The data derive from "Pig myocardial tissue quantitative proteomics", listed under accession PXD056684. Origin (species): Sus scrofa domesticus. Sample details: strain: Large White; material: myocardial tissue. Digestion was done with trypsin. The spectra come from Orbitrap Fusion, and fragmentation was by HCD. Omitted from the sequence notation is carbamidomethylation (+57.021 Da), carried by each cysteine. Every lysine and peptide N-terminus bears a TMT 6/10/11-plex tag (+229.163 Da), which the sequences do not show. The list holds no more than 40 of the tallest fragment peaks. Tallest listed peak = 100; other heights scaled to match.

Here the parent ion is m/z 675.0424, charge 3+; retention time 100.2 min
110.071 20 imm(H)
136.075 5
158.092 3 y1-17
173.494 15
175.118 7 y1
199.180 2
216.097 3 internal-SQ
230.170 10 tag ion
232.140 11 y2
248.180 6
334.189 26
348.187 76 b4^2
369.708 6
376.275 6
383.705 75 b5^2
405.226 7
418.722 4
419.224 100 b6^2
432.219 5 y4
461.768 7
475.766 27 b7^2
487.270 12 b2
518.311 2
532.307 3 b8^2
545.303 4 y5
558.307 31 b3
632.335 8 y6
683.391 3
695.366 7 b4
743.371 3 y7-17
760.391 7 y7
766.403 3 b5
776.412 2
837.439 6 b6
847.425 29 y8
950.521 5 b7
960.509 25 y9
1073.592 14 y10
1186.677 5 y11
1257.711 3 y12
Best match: QEAHAALILSQSLAEGR
Confidence: confident
Modified residues: only the fixed ones; Intensity explained: 84%; Backbone bonds with an ion: 14 of 16; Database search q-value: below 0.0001; Neutral mass: 2022.105 Da; Residues the ladder does not order: Q1-E2, A14-E15